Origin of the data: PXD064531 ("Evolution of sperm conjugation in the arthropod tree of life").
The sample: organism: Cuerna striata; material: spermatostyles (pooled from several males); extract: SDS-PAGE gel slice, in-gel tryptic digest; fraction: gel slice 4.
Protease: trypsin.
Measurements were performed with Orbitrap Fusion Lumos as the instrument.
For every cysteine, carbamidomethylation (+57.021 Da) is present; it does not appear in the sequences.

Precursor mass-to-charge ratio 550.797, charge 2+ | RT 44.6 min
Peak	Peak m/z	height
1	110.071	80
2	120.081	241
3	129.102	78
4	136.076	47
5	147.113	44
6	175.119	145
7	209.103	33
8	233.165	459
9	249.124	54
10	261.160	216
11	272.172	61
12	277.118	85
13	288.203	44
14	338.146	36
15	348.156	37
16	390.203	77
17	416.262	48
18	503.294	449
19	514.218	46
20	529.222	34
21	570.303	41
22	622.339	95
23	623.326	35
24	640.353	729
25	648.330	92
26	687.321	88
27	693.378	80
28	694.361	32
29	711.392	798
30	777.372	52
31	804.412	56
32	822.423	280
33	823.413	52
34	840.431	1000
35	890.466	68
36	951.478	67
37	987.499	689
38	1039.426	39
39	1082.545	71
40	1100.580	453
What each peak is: 110.07: immonium H; 120.08: immonium F; 175.12: y1; 209.10: internal AH; 233.17: a2; 249.12: internal FE-CO; 261.16: b2; 277.12: internal FE; 288.20: y2; 338.15: internal EAH; 348.16: internal FEA; 390.20: b3; 416.26: y3; 503.29: y4; 622.34: y5-H2O; 623.33: y5-NH3; 640.35: y5; 693.38: y6-H2O; 694.36: y6-NH3; 711.39: y6; 822.42: y7-H2O; 823.41: y7-NH3; 840.43: y7; 987.50: y8; 1100.58: prec
Matches: {"LFEAHSQLR": "99%"}
Chemical formula: C49H77N15O14
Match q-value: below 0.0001
Protein match: D-isomer specific 2-hydroxyacid dehydrogenase catalytic domain-containing protein (g.21836, A0A1B6GKV7)
Position in protein: 163-171
Measured neutral mass: 1099.579 Da
Order taken from the database: none